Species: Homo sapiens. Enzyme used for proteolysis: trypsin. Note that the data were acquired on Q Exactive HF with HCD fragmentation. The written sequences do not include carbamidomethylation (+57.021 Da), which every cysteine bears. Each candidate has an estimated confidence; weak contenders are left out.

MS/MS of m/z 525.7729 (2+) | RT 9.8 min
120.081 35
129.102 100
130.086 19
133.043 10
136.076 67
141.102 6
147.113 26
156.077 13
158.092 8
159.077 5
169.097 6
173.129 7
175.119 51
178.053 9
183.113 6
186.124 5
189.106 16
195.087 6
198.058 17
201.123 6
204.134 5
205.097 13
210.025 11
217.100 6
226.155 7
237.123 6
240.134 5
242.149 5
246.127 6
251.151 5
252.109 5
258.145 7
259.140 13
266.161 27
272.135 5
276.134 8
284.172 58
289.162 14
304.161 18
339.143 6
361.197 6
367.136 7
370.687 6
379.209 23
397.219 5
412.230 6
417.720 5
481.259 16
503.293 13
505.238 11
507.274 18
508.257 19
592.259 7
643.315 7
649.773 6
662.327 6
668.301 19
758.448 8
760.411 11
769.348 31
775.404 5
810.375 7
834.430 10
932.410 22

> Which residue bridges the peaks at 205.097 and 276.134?
The residue mass of alanine (A) is 71.037, which matches the gap of 71.037.

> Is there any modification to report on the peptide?
None.

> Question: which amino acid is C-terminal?
The residue is lysine (K).

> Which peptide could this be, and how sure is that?
1. FGALYTHNK - 0.90
2. FGALYTNHK - 0.10

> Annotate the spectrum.
imm F at 120.081; y1-H2O at 129.102; y1-NH3 at 130.086; imm Y at 136.076; y1 at 147.113; b2 at 205.097; int(GAL) at 242.149; b3 at 276.134; y5 at 662.327; y6 at 775.404
Further peaks fit a co-eluting peptide: M[Oxidation]MNGGHYTYSENR (3+), giving y1 at 175.119; y2 at 289.162; y4 at 505.238; y5 at 668.301; y6 at 769.348; y7 at 932.410